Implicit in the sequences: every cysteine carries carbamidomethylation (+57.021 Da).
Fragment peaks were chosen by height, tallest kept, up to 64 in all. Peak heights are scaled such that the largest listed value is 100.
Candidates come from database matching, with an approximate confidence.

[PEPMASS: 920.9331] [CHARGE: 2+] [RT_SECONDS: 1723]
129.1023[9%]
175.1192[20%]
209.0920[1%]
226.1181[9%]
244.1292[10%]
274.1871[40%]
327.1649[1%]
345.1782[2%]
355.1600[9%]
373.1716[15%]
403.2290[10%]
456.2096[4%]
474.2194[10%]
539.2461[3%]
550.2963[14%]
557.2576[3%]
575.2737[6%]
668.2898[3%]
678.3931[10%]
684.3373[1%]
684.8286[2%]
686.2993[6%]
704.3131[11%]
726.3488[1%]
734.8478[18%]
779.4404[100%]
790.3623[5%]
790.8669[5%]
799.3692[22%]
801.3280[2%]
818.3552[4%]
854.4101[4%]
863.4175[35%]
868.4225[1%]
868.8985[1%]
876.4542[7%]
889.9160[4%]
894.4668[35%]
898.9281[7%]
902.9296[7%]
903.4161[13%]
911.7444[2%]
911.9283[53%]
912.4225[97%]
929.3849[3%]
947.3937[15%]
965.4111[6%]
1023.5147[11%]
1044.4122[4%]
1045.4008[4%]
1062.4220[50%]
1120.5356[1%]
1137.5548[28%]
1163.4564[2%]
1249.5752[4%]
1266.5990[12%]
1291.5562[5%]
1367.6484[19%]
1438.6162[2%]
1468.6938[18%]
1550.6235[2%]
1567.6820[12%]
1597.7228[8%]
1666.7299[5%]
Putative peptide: DKETTENEN[+0.9840]TKFEVR
Confidence: 99%
Competing matches: -
Modified residues: deamidation on N9
Precursor mass error: +1.6 ppm
From protein: Secretogranin-1 (CHGB, P05060)
Location: 70-84
Residues the ladder does not order: none
Ions assigned: y6 (779.4404), parent-NH3(2+) (912.4225), parent-H2O(2+) (911.9283), b9 (1062.4220), y2 (274.1871), y7 (894.4668), y14(2+) (863.4175), y9 (1137.5548), y13(2+) (799.3692), y1 (175.1192), y11 (1367.6484), y12(2+) (734.8478), y12 (1468.6938), b3 (373.1716), b8 (947.3937), y4 (550.2963), b13 (1567.6820), y10 (1266.5990), y8 (1023.5147), b6 (704.3131), b2 (244.1292), y5 (678.3931), y3 (403.2290), b4 (474.2194), b3-H2O (355.1600), b2-H2O (226.1181), y13 (1597.7228), y7-H2O (876.4542), b5 (575.2737), b6-H2O (686.2993), y13-NH3(2+) (790.8669), b14 (1666.7299), b11 (1291.5562), y13-H2O(2+) (790.3623), b9-H2O (1044.4122), b7 (818.3552), y14-H2O(2+) (854.4101), b9-NH3 (1045.4008), b4-H2O (456.2096), y10-NH3 (1249.5752), b8-H2O (929.3849), b5-H2O (557.2576), a3 (345.1782), b12 (1438.6162), b7-NH3 (801.3280), b10 (1163.4564), y9-NH3 (1120.5356)

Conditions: Sample species: Homo sapiens. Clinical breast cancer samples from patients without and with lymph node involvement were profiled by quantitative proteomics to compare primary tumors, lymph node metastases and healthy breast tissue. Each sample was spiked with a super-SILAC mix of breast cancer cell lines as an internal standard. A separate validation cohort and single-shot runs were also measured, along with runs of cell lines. Proteolytic enzyme: trypsin. The spectra were recorded with HCD fragmentation.